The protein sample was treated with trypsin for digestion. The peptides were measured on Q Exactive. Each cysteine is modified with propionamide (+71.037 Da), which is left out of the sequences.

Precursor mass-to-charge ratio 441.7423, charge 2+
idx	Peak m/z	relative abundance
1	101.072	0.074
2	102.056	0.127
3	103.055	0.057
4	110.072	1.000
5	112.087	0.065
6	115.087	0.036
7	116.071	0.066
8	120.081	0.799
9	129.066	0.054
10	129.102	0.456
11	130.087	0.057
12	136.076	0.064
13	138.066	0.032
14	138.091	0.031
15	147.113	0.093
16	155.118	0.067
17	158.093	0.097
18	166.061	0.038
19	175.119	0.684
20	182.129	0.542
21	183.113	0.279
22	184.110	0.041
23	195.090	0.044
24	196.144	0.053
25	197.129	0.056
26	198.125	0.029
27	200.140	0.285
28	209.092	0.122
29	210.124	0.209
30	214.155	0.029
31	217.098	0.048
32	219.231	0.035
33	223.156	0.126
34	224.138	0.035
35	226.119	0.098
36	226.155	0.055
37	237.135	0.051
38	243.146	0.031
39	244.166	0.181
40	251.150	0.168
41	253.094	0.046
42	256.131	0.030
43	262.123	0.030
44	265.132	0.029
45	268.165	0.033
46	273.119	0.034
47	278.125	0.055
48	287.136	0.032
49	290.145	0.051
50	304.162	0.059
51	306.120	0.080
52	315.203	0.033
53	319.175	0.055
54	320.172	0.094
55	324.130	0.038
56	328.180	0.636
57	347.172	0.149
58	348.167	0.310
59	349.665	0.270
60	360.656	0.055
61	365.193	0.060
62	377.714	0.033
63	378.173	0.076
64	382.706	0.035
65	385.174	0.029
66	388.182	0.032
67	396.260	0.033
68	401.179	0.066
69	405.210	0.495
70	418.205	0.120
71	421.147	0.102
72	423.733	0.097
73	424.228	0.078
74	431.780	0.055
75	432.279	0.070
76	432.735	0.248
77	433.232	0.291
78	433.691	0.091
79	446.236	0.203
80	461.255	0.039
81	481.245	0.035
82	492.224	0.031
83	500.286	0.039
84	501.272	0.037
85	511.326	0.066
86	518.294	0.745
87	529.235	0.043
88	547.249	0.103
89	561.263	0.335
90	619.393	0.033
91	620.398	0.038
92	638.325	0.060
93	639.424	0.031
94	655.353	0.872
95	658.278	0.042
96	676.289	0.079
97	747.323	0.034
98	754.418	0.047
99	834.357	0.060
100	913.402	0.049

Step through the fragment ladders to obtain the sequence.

Precursor: m/z 441.7423; charge: 2+; neutral mass: 881.470 Da.

The y ladder begins at 19.018 (water plus a proton) and is read from the C-terminus:
y1 175.119: +156.101 = R
y2 304.162: +129.043 = E
y3 405.210: +101.048 = T
y4 518.294: +113.084 = L/I
y5 655.353: +137.059 = H
y6 754.418: +99.065 = V
The last y ion falls 128.06 short of MH+, which corresponds to Q

The peptide in the match is QVHLTER, at 881.472 Da by calculation. The ladders do not distinguish L from I.

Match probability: 99%
Peak annotations: [(101.072, "a1"), (102.056, "imm E"), (110.072, "imm H"), (112.087, "imm R-NH3"), (158.093, "y1-NH3"), (175.119, "y1"), (200.140, "a2"), (210.124, "b2-H2O"), (223.156, "HL-CO internal"), (237.135, "VH internal"), (251.150, "HL internal"), (287.136, "y2-NH3"), (304.162, "y2"), (319.175, "y5-H2O++"), (328.180, "y5++"), (348.167, "b3-NH3"), (365.193, "b3"), (377.714, "y6++"), (388.182, "y3-NH3"), (405.210, "y3"), (432.735, "precursor-H2O++"), (433.232, "precursor-NH3++"), (461.255, "b4-NH3"), (500.286, "y4-H2O"), (501.272, "y4-NH3"), (518.294, "y4"), (638.325, "y5-NH3"), (655.353, "y5"), (754.418, "y6")]
Probable second peptide in the scan: FNKPSAEEQDR (3+), giving y2 290.145, y3 418.205, y4 547.249, y5 676.289, y6 747.323, y7 834.357